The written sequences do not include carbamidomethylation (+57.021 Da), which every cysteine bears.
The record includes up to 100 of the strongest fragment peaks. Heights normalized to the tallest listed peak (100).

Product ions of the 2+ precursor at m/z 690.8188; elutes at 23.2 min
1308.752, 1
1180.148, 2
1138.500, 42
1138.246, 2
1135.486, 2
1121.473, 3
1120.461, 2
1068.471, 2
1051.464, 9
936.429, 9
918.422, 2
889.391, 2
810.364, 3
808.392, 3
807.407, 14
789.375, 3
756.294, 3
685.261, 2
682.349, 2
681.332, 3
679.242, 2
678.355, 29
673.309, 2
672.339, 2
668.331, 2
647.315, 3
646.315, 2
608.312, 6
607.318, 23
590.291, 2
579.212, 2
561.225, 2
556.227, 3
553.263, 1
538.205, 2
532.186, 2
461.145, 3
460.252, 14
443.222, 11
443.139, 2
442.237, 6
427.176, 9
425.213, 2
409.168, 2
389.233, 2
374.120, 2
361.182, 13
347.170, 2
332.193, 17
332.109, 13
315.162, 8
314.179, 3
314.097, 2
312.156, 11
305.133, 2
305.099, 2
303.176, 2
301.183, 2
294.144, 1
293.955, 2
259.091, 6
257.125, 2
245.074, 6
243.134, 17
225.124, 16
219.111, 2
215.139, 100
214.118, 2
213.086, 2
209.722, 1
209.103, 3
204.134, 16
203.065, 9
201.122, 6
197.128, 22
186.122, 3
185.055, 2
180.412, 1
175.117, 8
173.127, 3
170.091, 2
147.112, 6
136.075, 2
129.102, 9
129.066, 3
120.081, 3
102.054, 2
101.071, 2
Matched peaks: 147.112 -> y1, 204.134 -> y2, 332.193 -> y3, 460.252 -> y4, 607.318 -> y5, 678.355 -> y6, 1051.464 -> y9, 1138.500 -> y10, 243.134 -> b2, 129.102 -> y1-H2O, 186.122 -> y2-H2O, 314.179 -> y3-H2O, 315.162 -> y3-NH3, 442.237 -> y4-H2O, 443.222 -> y4-NH3, 590.291 -> y5-NH3, 918.422 -> y8-H2O, 1121.473 -> y10-NH3, 225.124 -> b2-H2O, 312.156 -> b3-H2O, 556.227 -> b5-H2O, 685.261 -> b6-H2O, 102.054 -> a1, 215.139 -> a2, 173.127 -> IS-CO internal, 185.055 -> SD-H2O internal, 201.122 -> IS internal, 203.065 -> SD internal, 219.111 -> AF internal, 245.074 -> DE internal, 257.125 -> QQ internal, 259.091 -> EE internal, 314.097 -> SDE-H2O internal, 332.109 -> SDE internal, 347.170 -> AFQ internal, 374.120 -> DEE internal, 101.071 -> imm. Q, 120.081 -> imm. F
Top hit: EISDEEAFQQGK
Assignment confidence: high
Next best: none
Chemical formula: C58H89N15O24; Calculated mass: 1379.6205 Da; Mass error: +1.9 ppm; Cleavages seen: 8 of 11; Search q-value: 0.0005; Source protein: UNC93-like protein (PSYICH_LOCUS305, A0A9P0G6X7); Position in protein: 58-69; Organism: Psylliodes chrysocephalus; Observed mass: 1379.623 Da

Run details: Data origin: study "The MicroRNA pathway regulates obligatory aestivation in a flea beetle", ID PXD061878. Organism(s): Psylliodes chrysocephalus. The sample: material: whole body, adult females (pool of 4). Digested with trypsin. Fragment spectra were generated by HCD and measured on Q Exactive.